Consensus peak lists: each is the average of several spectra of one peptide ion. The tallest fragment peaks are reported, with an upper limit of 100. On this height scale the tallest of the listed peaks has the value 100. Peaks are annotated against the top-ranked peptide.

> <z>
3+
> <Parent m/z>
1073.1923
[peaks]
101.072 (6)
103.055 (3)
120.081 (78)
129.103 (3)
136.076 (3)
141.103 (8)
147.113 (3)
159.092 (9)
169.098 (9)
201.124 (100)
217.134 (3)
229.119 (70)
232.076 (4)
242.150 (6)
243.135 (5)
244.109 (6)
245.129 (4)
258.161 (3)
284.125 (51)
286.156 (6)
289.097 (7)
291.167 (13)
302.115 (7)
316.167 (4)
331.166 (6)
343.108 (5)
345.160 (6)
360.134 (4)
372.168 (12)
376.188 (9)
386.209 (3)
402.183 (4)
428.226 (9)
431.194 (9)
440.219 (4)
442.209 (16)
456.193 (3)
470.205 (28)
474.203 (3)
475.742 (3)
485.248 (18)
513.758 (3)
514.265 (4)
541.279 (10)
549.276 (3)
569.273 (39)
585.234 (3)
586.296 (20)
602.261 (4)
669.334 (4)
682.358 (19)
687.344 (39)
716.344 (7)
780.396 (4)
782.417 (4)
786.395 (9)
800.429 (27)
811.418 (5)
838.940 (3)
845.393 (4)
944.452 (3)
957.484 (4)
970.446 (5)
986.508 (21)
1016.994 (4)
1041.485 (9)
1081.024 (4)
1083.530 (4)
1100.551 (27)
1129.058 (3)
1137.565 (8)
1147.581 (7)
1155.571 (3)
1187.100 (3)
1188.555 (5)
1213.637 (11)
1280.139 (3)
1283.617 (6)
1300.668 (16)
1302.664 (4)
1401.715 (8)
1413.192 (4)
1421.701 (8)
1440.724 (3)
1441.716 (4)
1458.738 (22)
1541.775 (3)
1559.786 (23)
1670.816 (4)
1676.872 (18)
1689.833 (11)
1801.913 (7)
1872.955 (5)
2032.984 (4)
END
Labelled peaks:
- 147.113: y1 +K
- 291.167: y3 +GS
- 428.226: y4 +H
- 485.248: y5 +G
- 586.296: y6 +T
- 687.344: y7 +T
- 800.429: y8 +L
- 986.508: y9 +W
- 1100.551: y10 +N
- 1213.637: y11 +L
- 1300.668: y12 +S
- 1401.715: y13 +T
- 1458.738: y14 +G
- 1559.786: y15 +T
- 780.396: y15(2+)
- 1801.913: y17 +LE
- 1872.955: y18 +A
- 2032.984: y19 +C[Carbamidomethyl]
- 1016.994: y19(2+)
- 1081.024: y20(2+) +Q
- 1137.565: y21(2+) +I
- 1187.100: y22(2+) +V
- 1280.139: y23(2+) +W
- 1421.701: y26(2+) +PAD
- 229.119: b2 +DI
- 376.188: b3 +F
- 845.393: b7
- 944.452: b8 +V
- 129.103: y1-H2O
- 569.273: y6-NH3
- 669.334: y7-H2O
- 782.417: y8-H2O
- 1083.530: y10-NH3
- 1440.724: y14-H2O
- 1441.716: y14-NH3
- 1541.775: y15-H2O
- 1670.816: y16-H2O
- 1129.058: y21-NH3(2+)
- 1413.192: y26-NH3(2+)
- 201.124: a2
- 141.103: internal PA-CO
- 169.098: internal PA
- 217.134: internal FP-CO
- 232.076: internal C[Carbamidomethyl]A
- 242.150: internal IQ
- 243.135: internal LE
- 245.129: internal FP
- 258.161: internal WV-CO
- 284.125: internal PAD
- 286.156: internal WV
- 289.097: internal QC[Carbamidomethyl]
- 302.115: internal DW
- 316.167: internal FPA
- 345.160: internal C[Carbamidomethyl]AL
- 360.134: internal QC[Carbamidomethyl]A
- 402.183: internal IQC[Carbamidomethyl]
- 431.194: internal FPAD
- 470.205: internal PADW
- 474.203: internal C[Carbamidomethyl]ALE
- 514.265: internal DWVI
- 682.358: internal PADWVI
- 101.072: Q immonium
- 120.081: F immonium
- 159.092: W immonium
Interpretation: DIFPADWVIQC[Carbamidomethyl]ALETGTSLNWLTTGHGSK
Reliability: 99%
Alternative assignments: nothing close
Modifications: carbamidomethylation on C11; Molecular formula: C144H217N37O45S; Monoisotopic mass: 3216.5550 Da; Intensity explained: 82%

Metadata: This sample is of Escherichia coli origin. Note that fragmentation was by HCD.